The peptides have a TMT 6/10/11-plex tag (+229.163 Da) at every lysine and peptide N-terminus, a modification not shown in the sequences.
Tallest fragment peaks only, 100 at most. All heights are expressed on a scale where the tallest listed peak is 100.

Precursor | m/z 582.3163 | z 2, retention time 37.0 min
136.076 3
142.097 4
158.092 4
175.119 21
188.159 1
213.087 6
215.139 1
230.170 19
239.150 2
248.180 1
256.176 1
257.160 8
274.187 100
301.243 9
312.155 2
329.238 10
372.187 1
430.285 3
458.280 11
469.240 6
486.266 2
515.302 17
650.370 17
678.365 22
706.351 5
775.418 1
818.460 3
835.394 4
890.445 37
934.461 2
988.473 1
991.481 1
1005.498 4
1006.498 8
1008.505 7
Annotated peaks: 136.076 = immonium Y, 158.092 = y1-NH3, 175.119 = y1, 213.087 = int. PD, 230.170 = cleaved tag, 256.176 = y2-H2O, 257.160 = y2-NH3, 274.187 = y2, 301.243 = a1, 312.155 = int. PDV, 329.238 = b1, 372.187 = y3-NH3, 430.285 = a2, 458.280 = b2, 469.240 = y4-NH3, 486.266 = y4, 515.302 = b3, 650.370 = a4, 678.365 = b4, 706.351 = y6, 775.418 = b5, 835.394 = y7, 890.445 = b6
Rank 1: VEGYPDVR (confident, 99%)
Modifications: only the fixed ones
Matched intensity: 90%

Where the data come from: Derived from Drosophila melanogaster. Experimental condition: run type: fraction series; strain: w1118; material: thorax (skeletal muscle), male; mixed conditions: age 1 week and 8 weeks; fraction: 5. Enzyme: trypsin. Fragmentation was carried out by HCD, with Orbitrap Fusion as the instrument.